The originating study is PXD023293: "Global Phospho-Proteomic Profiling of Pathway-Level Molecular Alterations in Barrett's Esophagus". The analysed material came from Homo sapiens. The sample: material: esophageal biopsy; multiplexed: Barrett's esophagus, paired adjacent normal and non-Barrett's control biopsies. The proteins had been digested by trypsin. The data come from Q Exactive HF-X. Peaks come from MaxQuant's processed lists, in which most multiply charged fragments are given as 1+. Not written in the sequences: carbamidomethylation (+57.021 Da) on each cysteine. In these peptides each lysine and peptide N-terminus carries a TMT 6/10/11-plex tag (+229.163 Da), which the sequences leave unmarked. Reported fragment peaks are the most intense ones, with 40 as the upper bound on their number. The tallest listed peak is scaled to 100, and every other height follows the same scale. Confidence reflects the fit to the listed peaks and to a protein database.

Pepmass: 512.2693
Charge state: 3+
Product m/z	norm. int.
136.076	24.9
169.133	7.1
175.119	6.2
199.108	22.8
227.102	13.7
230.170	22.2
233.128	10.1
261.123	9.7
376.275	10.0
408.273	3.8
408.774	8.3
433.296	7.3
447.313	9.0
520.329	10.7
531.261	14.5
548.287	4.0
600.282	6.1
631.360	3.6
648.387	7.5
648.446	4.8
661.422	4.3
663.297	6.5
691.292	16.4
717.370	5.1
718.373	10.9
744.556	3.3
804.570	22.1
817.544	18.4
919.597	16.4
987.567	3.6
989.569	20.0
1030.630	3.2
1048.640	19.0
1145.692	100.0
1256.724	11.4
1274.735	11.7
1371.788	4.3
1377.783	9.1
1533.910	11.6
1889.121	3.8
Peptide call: EGDCPVQSGK (90%)
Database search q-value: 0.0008 | Protein's organism: Homo sapiens | Observed mass: 1533.786 Da | Order taken from the database: E1-D3, P5-V6
Marked peaks: 230.170 is intact tag, 376.275 is y1, 433.296 is y2, 520.329 is y3, 531.261 is b3, 631.360 is y4-17, 648.387 is y4, 663.297 is a4, 691.292 is b4